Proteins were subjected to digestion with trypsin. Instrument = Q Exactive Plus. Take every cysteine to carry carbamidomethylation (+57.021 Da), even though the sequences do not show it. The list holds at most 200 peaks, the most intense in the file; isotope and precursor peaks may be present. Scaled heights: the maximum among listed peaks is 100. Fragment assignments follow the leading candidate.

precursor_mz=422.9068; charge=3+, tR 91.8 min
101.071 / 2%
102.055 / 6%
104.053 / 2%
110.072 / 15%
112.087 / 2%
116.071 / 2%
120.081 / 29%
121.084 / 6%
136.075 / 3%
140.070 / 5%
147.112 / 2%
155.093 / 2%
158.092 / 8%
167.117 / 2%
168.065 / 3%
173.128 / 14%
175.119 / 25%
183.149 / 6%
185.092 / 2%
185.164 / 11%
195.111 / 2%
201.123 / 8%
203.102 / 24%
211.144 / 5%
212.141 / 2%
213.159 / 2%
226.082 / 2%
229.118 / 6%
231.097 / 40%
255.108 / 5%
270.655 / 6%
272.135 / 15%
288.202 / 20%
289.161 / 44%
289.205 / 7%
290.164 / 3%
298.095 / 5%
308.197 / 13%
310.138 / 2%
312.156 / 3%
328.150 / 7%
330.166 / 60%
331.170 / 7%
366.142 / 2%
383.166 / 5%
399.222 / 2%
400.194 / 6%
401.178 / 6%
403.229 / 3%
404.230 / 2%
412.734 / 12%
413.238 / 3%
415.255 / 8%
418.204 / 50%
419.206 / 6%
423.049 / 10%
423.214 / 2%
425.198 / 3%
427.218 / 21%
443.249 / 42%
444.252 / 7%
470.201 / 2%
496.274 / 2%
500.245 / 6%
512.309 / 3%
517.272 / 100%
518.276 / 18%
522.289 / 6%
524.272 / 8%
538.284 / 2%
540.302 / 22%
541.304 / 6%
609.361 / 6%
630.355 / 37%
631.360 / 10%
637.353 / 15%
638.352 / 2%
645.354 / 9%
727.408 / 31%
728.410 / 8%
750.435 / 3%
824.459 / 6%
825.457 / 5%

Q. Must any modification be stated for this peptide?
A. Nope.

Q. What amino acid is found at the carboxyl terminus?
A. Arginine (R)

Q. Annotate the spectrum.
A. y1 +R 175.119 | y2 +N 289.161 | y3 +E 418.204 | y4 +V 517.272 | y5 +L 630.355 | y6 +P 727.408 | y7 +P 824.459 | y7 2+ 412.734 | b2 +TE 231.097 | b3 +V 330.166 | b4 +I 443.249 | b5 +P 540.302 | b6 +P 637.353 | b7 +L 750.435 | y1-NH3 158.092 | y2-NH3 272.135 | y3-H2O 400.194 | y3-NH3 401.178 | y4-NH3 500.245 | b3-H2O 312.156 | b5-H2O 522.289 | a2 203.102 | a4 415.255 | a5 512.309 | a6 609.361 | int. PP-CO 167.117 | int. IP-CO 183.149 | int. VI-CO 185.164 | int. PP 195.111 | int. EV-CO 201.123 | int. IP 211.144 | int. VI 213.159 | int. EV 229.118 | int. IPP 308.197 | Imm-E 102.055 | Imm-R-NH3 112.087 | y2 M+1 290.164 | b3 M+1 331.170 | y7 2+ M+1 413.238 | y3 M+1 419.206 | b4 M+1 444.252 | y4 M+1 518.276 | b5 M+1 541.304 | y5 M+1 631.360 | b6 M+1 638.352 | y6 M+1 728.410 | y7 M+1 825.457

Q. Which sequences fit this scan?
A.
1) TEVIPPLVENR 99%

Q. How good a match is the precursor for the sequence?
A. The deviation from the calculated m/z of 422.9066 is +0.5 ppm.

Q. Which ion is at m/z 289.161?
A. Ion y2 is the peak at m/z 289.161: the last 2 residues (NR), charge 1+.